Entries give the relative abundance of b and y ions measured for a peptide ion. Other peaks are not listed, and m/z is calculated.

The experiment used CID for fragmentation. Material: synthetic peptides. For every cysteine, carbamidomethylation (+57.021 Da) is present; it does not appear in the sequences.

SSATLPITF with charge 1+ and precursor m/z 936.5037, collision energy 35
267.134 20 y2
460.240 60 b5
477.271 999 y4
557.293 20 b6
590.355 50 y5
670.377 80 b7
691.403 30 y6
762.440 20 y7
771.425 130 b8

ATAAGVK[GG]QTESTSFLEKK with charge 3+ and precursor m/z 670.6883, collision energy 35
244.129 20 b3
275.208 40 y2
315.166 30 b4
372.188 10 b5
426.745 10 y7(2+)
470.261 50 y8(2+)
471.256 30 b6
517.334 20 y4
534.782 20 y9(2+)
536.274 20 b10(2+)
579.791 20 b11(2+)
585.306 60 y10(2+)
630.315 30 b12(2+)
649.335 100 y11(2+)
664.403 50 y5
713.394 10 b7
751.435 30 y6
770.404 310 y12(2+)
819.938 150 y13(2+)
841.453 30 b8
848.449 999 y14(2+)
852.483 20 y7
868.429 20 b16(2+)
883.968 300 y15(2+)
919.486 869 y16(2+)
932.476 20 b17(2+)
939.515 70 y8
970.010 20 y17(2+)

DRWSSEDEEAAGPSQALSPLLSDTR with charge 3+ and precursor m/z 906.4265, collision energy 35
276.167 40 y2
391.194 40 y3
401.227 50 y7(2+)
458.215 20 b3
478.226 180 y4
503.199 10 b8(2+)
545.247 20 b4
567.720 20 b9(2+)
591.310 120 y5
600.833 20 y11(2+)
603.239 80 b10(2+)
632.279 10 b5
638.757 70 b11(2+)
644.349 30 y12(2+)
667.268 90 b12(2+)
692.875 280 y13(2+)
704.394 90 y6
715.795 20 b13(2+)
721.386 340 y14(2+)
756.904 80 y15(2+)
759.311 90 b14(2+)
761.321 260 b6
792.423 100 y16(2+)
801.446 759 y7
823.340 240 b15(2+)
856.944 40 y17(2+)
858.858 809 b16(2+)
876.348 80 b7
888.479 999 y8
915.400 70 b17(2+)
921.466 30 y18(2+)
958.917 789 b18(2+)
978.979 40 y19(2+)
1001.563 420 y9
1005.391 40 b8
1007.443 30 b19(2+)
1043.500 30 y20(2+)
1063.985 80 b20(2+)
1072.600 270 y10
1087.016 30 y21(2+)
1120.527 370 b21(2+)
1130.532 20 y22(2+)
1134.433 80 b9
1164.043 50 b22(2+)
1200.658 30 y11
1205.471 120 b10
1221.556 40 b23(2+)
1223.572 50 y23(2+)
1272.080 20 b24(2+)
1276.508 260 b11
1287.690 20 y12
1333.529 130 b12
1384.743 40 y13
1441.765 70 y14
1512.802 20 y15
1517.614 30 b14
1645.672 10 b15
1829.794 20 b17
1916.826 10 b18

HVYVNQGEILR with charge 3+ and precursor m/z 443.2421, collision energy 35
175.119 147 y1
201.147 33 y3(2+)
237.135 33 b2
250.137 65 b4(2+)
265.668 82 y4(2+)
288.203 459 y2
294.179 65 y5(2+)
307.158 262 b5(2+)
358.208 229 y6(2+)
371.188 590 b6(2+)
400.198 737 b3
401.287 999 y3
415.230 98 y7(2+)
464.220 475 b8(2+)
499.266 475 b4
520.762 98 b9(2+)
530.330 442 y4
577.304 82 b10(2+)
587.351 999 y5
613.309 279 b5
715.410 65 y6
741.368 98 b6
798.389 33 b7
927.432 33 b8

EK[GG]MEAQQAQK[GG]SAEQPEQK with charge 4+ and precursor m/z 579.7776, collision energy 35
251.137 110 y4(2+)
275.171 30 y2
315.166 30 y5(2+)
316.639 10 b4(2+)
352.158 30 b5(2+)
372.188 50 b2
379.688 40 y6(2+)
404.214 10 y3
415.206 90 y7(2+)
416.187 220 b6(2+)
429.549 40 y10(3+)
453.228 90 y11(3+)
458.722 100 y8(2+)
467.558 30 b10(3+)
480.216 210 b7(2+)
495.915 210 y12(3+)
501.267 859 y4
503.228 50 b3
515.735 280 b8(2+)
520.247 50 b12(3+)
538.601 130 y13(3+)
562.280 220 y14(3+)
563.262 200 b13(3+)
605.294 20 y15(3+)
605.948 190 b14(3+)
629.325 160 y5
632.271 30 b4
638.299 20 b15(3+)
643.820 420 y10(2+)
648.974 90 y16(3+)
679.339 999 y11(2+)
681.313 30 b16(3+)
700.833 130 b10(2+)
703.308 100 b5
723.999 60 b17(3+)
729.687 50 y17(3+)
743.368 549 y12(2+)
744.349 470 b11(2+)
758.368 210 y6
779.868 110 b12(2+)
807.398 40 y13(2+)
829.405 60 y7
831.367 50 b6
842.916 20 y14(2+)
844.389 120 b13(2+)
908.418 120 b14(2+)
916.437 30 y8
959.425 20 b7

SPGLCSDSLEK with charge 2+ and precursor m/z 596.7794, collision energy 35
185.092 34 b2
242.114 207 b3
276.155 413 y2
355.198 241 b4
419.684 207 y7(2+)
476.271 241 y4
504.737 138 y9(2+)
515.228 103 b5
553.263 792 y10(2+)
591.298 34 y5
678.330 310 y6
717.287 172 b7
804.319 34 b8
838.361 999 y7
917.403 344 b9
951.445 138 y8
1008.467 310 y9
1046.446 138 b10

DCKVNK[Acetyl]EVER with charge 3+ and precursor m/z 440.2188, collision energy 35
175.119 80 y1
202.119 30 y3(2+)
266.640 10 y4(2+)
276.065 170 b2
304.162 230 y2
309.139 20 b5(2+)
351.693 160 y5(2+)
394.192 250 b6(2+)
403.230 539 y3
404.160 130 b3
408.714 170 y6(2+)
458.713 240 b7(2+)
503.228 50 b4
508.247 60 b8(2+)
522.296 999 y8(2+)
532.273 360 y4
572.769 40 b9(2+)
602.311 80 y9(2+)
617.271 140 b5
702.378 30 y5
787.377 30 b6
916.419 30 b7

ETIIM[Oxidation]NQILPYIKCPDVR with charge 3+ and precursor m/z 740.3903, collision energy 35
274.187 210 y2
323.652 10 y5(2+)
344.182 30 b3
387.700 50 y6(2+)
444.242 20 y7(2+)
457.266 30 b4
525.774 40 y8(2+)
574.300 999 y9(2+)
604.301 20 b5
630.842 410 y10(2+)
646.298 50 y5
687.384 250 y11(2+)
718.344 40 b6
751.413 90 y12(2+)
774.393 40 y6
808.435 589 y13(2+)
846.403 40 b7
867.452 40 b14(2+)
881.953 859 y14(2+)
887.477 10 y7
938.495 430 y15(2+)
959.487 20 b8
973.492 170 b16(2+)
995.037 90 y16(2+)
1045.560 10 y17(2+)
1050.540 20 y8
1072.571 40 b9
1147.593 20 y9

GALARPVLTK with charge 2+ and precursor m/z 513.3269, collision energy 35
147.113 50 y1
248.160 290 y2
279.186 10 y5(2+)
283.674 20 b6(2+)
313.187 10 b4
333.208 20 b7(2+)
357.237 30 y6(2+)
361.245 160 y3
389.750 110 b8(2+)
392.756 30 y7(2+)
440.274 250 b9(2+)
449.298 40 y8(2+)
460.313 50 y4
469.288 360 b5
484.816 60 y9(2+)
557.366 210 y5
566.341 20 b6
665.409 340 b7
713.467 10 y6
778.493 999 b8
879.541 709 b9
897.588 110 y8

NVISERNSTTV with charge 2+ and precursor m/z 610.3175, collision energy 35
214.119 509 b2
219.134 220 y2
320.182 90 y3
327.203 689 b3
339.182 10 y6(2+)
403.704 60 y7(2+)
407.214 120 y4
414.235 160 b4
447.220 90 y8(2+)
450.730 50 b8(2+)
501.254 180 b9(2+)
503.762 849 y9(2+)
521.257 290 y5
543.277 889 b5
551.778 749 b10(2+)
553.296 290 y10(2+)
677.358 160 y6
699.378 190 b6
806.400 699 y7
813.421 110 b7
893.432 949 y8
900.453 250 b8
1001.501 659 b9
1006.516 999 y9